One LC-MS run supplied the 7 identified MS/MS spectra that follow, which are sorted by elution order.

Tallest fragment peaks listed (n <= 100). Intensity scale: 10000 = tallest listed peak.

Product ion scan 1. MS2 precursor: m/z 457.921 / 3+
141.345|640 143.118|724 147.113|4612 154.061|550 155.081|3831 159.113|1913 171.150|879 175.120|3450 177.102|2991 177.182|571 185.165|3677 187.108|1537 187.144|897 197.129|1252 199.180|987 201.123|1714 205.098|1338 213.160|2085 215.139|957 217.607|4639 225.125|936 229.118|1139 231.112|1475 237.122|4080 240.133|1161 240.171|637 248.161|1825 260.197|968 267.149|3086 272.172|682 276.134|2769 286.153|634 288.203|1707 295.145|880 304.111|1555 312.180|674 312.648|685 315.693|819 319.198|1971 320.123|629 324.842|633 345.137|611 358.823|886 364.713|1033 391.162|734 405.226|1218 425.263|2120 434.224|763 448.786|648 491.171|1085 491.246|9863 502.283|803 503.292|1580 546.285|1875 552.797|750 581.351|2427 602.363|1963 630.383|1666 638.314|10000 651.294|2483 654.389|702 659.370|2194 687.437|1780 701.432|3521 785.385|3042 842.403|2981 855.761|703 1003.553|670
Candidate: GPITSEKIEELR [90%]
Modified residues: none
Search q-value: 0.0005
Protein's organism: Bos taurus
Assignments: {"155.081": "b2", "175.120": "y1", "240.171": "a3", "288.203": "y2", "405.226": "b8-NH3++", "502.283": "y8++", "546.285": "y4", "552.797": "y9++", "659.370": "y5", "1003.553": "y8"}
Likely interfering peptide: AGFFGDATK, charge 2, m/z 457.22; its peaks: y1 147.113, y2 248.161, b3 276.134, y3 319.198, y4 434.224, y5 491.246, y6 638.314, y7 785.385, y8 842.403

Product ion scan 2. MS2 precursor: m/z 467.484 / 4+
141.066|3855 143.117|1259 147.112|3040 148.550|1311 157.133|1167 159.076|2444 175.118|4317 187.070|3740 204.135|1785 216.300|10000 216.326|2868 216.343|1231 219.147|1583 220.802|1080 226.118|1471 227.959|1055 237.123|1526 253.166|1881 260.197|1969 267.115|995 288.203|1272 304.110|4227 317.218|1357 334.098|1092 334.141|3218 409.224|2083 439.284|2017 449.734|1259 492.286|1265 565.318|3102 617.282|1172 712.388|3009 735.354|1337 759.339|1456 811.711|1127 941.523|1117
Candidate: KVTYENAYGEFVGPHR [90%]
Modified residues: none
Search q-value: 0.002
Protein's organism: Bos taurus
Assignments: {"175.118": "y1", "334.141": "internal GEF", "409.224": "y3", "449.734": "y8++", "492.286": "b4", "565.318": "y5", "712.388": "y6", "735.354": "b6"}

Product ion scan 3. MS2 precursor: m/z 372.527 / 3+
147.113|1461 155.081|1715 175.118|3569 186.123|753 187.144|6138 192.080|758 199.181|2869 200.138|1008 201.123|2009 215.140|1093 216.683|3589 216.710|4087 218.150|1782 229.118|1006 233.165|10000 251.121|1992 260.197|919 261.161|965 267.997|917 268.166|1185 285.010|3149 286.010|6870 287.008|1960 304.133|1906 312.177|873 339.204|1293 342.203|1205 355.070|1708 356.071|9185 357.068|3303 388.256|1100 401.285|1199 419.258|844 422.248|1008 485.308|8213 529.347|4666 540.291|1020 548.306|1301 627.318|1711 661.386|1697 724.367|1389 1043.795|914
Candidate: MFLPSVEHR [90%]
Modified residues: none
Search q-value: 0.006
Protein's organism: Bos taurus
Assignments: {"175.118": "y1", "251.121": "a2", "312.177": "y2", "540.291": "y4", "627.318": "y5", "724.367": "y6"}

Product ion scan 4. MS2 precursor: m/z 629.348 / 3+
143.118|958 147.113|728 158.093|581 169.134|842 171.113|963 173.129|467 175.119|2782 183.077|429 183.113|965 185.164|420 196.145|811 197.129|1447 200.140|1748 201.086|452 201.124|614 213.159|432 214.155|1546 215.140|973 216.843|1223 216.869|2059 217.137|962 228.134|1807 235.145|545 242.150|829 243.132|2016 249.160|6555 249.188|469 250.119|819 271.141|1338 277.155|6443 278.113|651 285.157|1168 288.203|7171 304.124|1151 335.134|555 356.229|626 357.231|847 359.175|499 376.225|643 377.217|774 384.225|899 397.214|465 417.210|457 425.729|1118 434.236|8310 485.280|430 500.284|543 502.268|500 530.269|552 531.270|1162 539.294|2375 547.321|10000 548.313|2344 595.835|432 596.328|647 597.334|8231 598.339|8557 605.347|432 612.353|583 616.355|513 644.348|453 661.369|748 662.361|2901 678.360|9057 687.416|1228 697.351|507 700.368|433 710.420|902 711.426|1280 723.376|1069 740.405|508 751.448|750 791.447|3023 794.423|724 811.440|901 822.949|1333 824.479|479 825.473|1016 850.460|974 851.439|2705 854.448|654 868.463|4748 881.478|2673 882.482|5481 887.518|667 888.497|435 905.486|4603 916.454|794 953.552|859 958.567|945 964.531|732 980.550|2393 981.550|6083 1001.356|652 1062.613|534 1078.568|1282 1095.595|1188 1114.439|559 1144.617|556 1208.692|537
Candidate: QISRPSAAGINLMIGTTR [99%]
Modified residues: none
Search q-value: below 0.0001
Protein's organism: Bos taurus
Assignments: {"143.118": "internal GI-CO", "158.093": "y1-NH3", "171.113": "internal GI", "173.129": "internal IS-CO", "175.119": "y1", "183.113": "internal IS-H2O", "200.140": "internal IN-CO", "201.124": "internal IS", "214.155": "a2", "228.134": "internal IN", "242.150": "b2", "285.157": "internal GIN", "359.175": "internal NLM", "377.217": "y3", "397.214": "b8-H2O++", "417.210": "y4-NH3", "425.729": "b9-H2O++", "434.236": "y4", "485.280": "b4", "539.294": "b11-H2O++", "547.321": "y5", "595.835": "b12-H2O++", "596.328": "b12-NH3++", "644.348": "y13-NH3++", "678.360": "y6", "723.376": "b7-NH3", "740.405": "b7", "791.447": "y7", "794.423": "b8-NH3", "811.440": "b8", "822.949": "y16++", "850.460": "b9-H2O", "851.439": "b9-NH3", "868.463": "b9", "905.486": "y8", "953.552": "a10", "964.531": "b10-NH3", "981.550": "b10", "1078.568": "b11-NH3", "1095.595": "b11"}
Likely interfering peptide: IYVGNLPPDIR, charge 2, m/z 628.85; its peaks: b2 277.155, y2 288.203, b3 376.225, y4 500.284, y5 597.334, y6 710.420, y9 980.550

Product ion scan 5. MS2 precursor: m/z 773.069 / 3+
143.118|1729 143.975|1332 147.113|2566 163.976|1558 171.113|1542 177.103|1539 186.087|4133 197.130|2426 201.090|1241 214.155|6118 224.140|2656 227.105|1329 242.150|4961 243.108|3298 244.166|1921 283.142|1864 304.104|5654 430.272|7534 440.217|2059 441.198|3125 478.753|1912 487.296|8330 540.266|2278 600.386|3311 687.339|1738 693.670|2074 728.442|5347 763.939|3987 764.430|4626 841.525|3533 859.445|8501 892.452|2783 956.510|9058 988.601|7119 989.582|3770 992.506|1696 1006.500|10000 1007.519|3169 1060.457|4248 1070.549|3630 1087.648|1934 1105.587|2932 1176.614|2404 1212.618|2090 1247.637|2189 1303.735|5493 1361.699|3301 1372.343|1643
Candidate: RFIQENAFVAANPNDSLPSVK [90%]
Modified residues: none
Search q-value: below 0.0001
Protein's organism: Bos taurus
Assignments: {"147.113": "y1", "242.150": "internal VAA", "283.142": "internal ANP", "430.272": "y4", "478.753": "y9++", "859.445": "b7", "956.510": "y9", "1006.500": "b8", "1007.519": "y19++", "1070.549": "y10", "1105.587": "b9", "1176.614": "b10", "1212.618": "y12", "1247.637": "b11", "1361.699": "b12"}

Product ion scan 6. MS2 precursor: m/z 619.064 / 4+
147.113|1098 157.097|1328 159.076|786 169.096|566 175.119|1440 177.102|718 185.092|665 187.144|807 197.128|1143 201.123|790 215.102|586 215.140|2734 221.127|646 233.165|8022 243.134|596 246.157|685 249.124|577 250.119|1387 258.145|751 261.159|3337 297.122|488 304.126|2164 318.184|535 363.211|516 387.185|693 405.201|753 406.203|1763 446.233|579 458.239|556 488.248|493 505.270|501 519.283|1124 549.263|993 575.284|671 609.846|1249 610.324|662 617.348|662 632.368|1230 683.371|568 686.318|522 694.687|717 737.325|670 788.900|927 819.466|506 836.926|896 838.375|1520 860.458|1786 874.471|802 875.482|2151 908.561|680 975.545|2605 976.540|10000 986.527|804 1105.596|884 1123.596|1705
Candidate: ELVDDSINNVRKDDPMLLSSGR [90%]
Modified residues: none
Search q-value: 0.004
Protein's organism: Bos taurus
Assignments: {"175.119": "y1", "215.140": "a2", "243.134": "b2", "406.203": "y4", "488.248": "y9++", "519.283": "y5", "632.368": "y6", "683.371": "b12-H2O++", "860.458": "y8"}

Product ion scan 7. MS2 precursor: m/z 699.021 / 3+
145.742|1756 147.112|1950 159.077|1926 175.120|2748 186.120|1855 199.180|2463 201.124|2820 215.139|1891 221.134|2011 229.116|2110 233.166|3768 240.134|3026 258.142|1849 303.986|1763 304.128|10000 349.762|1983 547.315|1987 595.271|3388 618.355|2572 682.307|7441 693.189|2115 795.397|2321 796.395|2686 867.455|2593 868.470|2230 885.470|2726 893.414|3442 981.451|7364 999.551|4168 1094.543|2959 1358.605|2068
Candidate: GTVIVLGAGDTAFDC(+57.02)ATSALR [90%]
Modified residues: carbamidomethylation on C15
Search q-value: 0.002
Protein's organism: Bos taurus
Assignments: {"159.077": "b2", "175.120": "y1", "240.134": "b3-H2O", "258.142": "b3", "547.315": "y5", "618.355": "y6", "893.414": "y8"}

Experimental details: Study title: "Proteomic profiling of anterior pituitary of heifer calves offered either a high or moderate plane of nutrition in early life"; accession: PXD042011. The sample comes from Bos taurus. The sample: material: anterior pituitary; treatment: high plane of nutrition; time: 21 weeks of age. Enzymatic digestion was performed using trypsin. Fragmentation by HCD; spectra measured on Q Exactive HF.